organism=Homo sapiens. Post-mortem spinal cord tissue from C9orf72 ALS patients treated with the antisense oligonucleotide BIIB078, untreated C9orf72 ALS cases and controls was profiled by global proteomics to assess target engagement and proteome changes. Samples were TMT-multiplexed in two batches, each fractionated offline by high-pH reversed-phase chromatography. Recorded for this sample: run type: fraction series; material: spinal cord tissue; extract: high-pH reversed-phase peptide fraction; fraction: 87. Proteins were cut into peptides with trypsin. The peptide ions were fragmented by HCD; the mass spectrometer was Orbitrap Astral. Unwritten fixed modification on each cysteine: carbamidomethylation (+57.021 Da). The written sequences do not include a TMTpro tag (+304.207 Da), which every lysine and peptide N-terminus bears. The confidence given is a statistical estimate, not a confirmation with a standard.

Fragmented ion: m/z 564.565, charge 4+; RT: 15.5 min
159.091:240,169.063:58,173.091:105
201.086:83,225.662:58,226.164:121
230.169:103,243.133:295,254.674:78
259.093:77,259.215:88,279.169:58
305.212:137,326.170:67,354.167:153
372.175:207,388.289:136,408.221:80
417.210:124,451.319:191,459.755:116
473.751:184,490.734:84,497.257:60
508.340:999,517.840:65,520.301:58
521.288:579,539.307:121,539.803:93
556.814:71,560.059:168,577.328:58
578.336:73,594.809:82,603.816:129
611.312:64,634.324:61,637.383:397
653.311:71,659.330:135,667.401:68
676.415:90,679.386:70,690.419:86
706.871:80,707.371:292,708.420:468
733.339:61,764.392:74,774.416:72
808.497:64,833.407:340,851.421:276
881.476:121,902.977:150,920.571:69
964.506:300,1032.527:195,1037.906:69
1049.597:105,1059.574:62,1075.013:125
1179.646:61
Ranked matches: {"SEWGSLLEELVAEGK": "confident"}
Calculated mass: 2254.2342 Da
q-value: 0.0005
Precursor neutral mass: 2254.231 Da
Order not fixed by the main ion series: S1-E2, L7-E9, L10-V11
Ions assigned: 508.340 y2, 521.288 b2, 708.420 y4, 637.383 y3, 833.407 b5-18, 964.506 b6, 243.133 internal-LE, 707.371 b3, 851.421 b5, 159.091 immonium W, 372.175 internal-LEE, 451.319 y1, 560.059 precursor-18^4, 354.167 internal-LEE-18, 305.212 whole tag, 226.164 y1^2, 173.091 internal-AE-28, 201.086 internal-AE, 254.674 y2^2, 259.093 internal-EE, 764.392 b4, 920.571 y6, 1059.574 b7-18